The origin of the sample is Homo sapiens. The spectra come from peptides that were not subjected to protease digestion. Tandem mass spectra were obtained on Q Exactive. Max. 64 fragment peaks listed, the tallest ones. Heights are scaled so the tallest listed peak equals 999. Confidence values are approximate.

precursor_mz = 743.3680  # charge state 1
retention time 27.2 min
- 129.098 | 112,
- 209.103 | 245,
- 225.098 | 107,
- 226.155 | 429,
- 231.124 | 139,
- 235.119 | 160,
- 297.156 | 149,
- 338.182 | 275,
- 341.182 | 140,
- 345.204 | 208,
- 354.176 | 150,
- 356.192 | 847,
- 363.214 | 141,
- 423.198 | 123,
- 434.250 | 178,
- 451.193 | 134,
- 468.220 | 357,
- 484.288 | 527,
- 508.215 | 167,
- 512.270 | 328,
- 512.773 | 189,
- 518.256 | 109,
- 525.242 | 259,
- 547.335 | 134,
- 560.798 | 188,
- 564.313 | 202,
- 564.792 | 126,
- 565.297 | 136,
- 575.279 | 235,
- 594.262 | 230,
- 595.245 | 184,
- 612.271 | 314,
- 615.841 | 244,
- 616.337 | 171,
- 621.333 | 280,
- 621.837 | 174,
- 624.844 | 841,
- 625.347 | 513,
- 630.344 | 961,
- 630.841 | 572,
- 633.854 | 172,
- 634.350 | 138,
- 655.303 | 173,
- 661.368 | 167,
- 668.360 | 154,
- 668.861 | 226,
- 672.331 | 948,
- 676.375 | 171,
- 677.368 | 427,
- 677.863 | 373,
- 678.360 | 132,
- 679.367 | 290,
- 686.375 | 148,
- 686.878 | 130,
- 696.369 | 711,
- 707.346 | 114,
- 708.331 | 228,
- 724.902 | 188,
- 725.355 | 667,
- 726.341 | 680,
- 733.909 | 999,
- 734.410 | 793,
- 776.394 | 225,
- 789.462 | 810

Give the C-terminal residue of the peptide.
Leucine or isoleucine, symbol L/I.

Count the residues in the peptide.
It has 9 residues.

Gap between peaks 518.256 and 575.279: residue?
It works out to 57.023, which fits glycine (G) (residue mass 57.021).

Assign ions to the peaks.
  297.156 b4+
  354.176 b5+
  451.193 b6-NH3+
  468.220 b6+
  508.215 b7-NH3+
  518.256 y6+
  525.242 b7+
  575.279 y7+
  594.262 b8-H2O+
  595.245 b8-NH3+
  612.271 b8+
  655.303 y8-NH3+
  672.331 y8+
  725.355 parent-H2O+
  726.341 parent-NH3+

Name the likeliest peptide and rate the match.
  APGAGNGSL 0.99

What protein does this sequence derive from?
NIPA-like protein 2 (NIPAL2, Q9H841), residues 28 to 36.